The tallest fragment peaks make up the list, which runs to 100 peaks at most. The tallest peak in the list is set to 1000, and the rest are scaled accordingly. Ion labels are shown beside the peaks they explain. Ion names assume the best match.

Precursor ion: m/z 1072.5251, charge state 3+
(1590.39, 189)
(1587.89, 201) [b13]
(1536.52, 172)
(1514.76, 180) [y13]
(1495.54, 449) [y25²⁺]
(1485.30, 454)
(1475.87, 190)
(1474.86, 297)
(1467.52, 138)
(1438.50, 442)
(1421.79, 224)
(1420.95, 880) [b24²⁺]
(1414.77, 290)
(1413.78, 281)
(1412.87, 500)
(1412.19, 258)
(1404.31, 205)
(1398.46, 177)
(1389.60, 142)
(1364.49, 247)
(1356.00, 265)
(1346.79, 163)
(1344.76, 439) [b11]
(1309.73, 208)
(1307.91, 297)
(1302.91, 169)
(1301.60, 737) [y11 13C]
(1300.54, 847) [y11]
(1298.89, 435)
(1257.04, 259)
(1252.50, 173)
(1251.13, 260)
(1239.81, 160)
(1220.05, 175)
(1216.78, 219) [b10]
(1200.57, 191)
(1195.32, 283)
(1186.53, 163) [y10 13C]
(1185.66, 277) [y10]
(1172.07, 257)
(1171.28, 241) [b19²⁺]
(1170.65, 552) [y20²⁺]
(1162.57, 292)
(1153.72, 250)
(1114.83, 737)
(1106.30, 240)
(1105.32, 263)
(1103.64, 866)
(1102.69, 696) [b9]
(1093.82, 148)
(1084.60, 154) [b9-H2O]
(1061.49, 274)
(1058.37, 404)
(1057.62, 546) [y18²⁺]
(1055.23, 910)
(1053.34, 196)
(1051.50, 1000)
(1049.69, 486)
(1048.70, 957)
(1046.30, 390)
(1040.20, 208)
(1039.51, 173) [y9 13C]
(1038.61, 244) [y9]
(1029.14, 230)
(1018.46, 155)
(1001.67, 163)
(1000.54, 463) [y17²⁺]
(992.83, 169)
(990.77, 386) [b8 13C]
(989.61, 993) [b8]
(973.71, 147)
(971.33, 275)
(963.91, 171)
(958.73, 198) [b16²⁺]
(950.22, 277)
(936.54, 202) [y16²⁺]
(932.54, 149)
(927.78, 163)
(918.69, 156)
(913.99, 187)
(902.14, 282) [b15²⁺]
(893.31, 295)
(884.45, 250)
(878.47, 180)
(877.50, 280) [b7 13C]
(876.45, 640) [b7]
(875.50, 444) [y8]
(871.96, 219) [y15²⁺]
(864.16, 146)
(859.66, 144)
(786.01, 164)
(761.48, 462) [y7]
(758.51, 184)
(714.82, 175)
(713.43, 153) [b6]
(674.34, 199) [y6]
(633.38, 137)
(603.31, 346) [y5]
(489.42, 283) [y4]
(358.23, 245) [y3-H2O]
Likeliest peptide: IIDKENYLLNQENNTLDM[Oxidation]YNSANIQTK
Confidence in the match: 0.99
Modified residues: oxidation on M18; Molecular formula: C137H219N37O50S; Error: +2.6 ppm; Intensity explained: 40%; Cleavages seen: 20 of 26; Precursor neutral mass: 3214.553 Da; Residues whose order the peaks leave open: D3-N6, Q25-K27

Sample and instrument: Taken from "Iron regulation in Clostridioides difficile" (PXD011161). Organism(s): Clostridioides difficile 050-P50-2011. The study examines how Clostridioides difficile adapts to iron limitation and what role the ferric uptake regulator Fur plays, using transcriptomics, proteomics and metabolomics. Wild type and a fur mutant were grown in minimal medium with low (0.2 µM) or high (15 µM) iron and harvested in exponential phase. Cells lysed by sonication in urea/thiourea/CHAPS buffer, acetone precipitation, SDS-PAGE with lanes cut into 10 slices, in-gel trypsin digestion; nanoLC (self-packed C18, 80 min acetic acid/acetonitrile gradient) on an Orbitrap Elite. Experimental condition: material: cells (cytoplasmic proteome); genotype: wild type; treatment: low iron; dose: 0.2 µM iron; time: exponential growth phase; medium: Clostridium difficile minimal medium (CDMM). Protease: trypsin. Precursors were fragmented using CID; instrument: LTQ Orbitrap Elite. Low-resolution MS/MS; allow 0.5 m/z on fragment masses.